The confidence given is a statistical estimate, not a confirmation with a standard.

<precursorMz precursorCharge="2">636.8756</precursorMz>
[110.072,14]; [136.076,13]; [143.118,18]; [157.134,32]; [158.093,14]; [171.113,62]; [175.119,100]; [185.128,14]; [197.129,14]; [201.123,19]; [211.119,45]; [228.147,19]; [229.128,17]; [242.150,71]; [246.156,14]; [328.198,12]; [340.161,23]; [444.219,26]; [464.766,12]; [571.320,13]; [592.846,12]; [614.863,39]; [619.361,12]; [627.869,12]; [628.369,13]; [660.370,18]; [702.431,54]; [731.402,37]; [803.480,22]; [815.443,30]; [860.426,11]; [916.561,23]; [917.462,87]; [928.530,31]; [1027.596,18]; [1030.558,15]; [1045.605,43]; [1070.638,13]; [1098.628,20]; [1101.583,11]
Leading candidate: ARELTPFIVAR
Confidence in the match: 99%
Alternatives: nothing close
Modifications: none; Monoisotopic mass: 1271.7350 Da; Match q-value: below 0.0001
Labelled peaks: 175.119 y(1) | 702.431 y(6) | 211.119 b(2)-NH3 | 1045.605 y(9) | 928.530 b(8) | 815.443 b(7) | 916.561 y(8) | 340.161 b(3)-NH3 | 803.480 y(7) | 1098.628 b(10) | 228.147 b(2) | 1027.596 b(9) | 229.128 y(2)-NH3 | 246.156 y(2) | 158.093 y(1)-NH3 | 1070.638 a(10) | 571.320 b(5) | 628.369 p-NH3++ | 627.869 p-H2O++ | 592.846 y(10)-NH3++ | 328.198 y(3)-NH3 | 464.766 b(8)++
Looks chimeric with: VAAIGEATAEALR [z=2] - 171.113 b(2) | 242.150 b(3) | 660.370 y(6) | 731.402 y(7) | 1030.558 y(10) | 1101.583 y(11)

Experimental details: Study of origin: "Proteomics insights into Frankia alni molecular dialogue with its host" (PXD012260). Sample from Frankia alni ACN14a. Proteins briefly run into SDS-PAGE, excised as a single band, trypsin-digested; peptides analysed by nanoLC-MS/MS on a Q Exactive HF. Recorded for this sample: strain: ACN14a. Proteolysis was carried out with trypsin.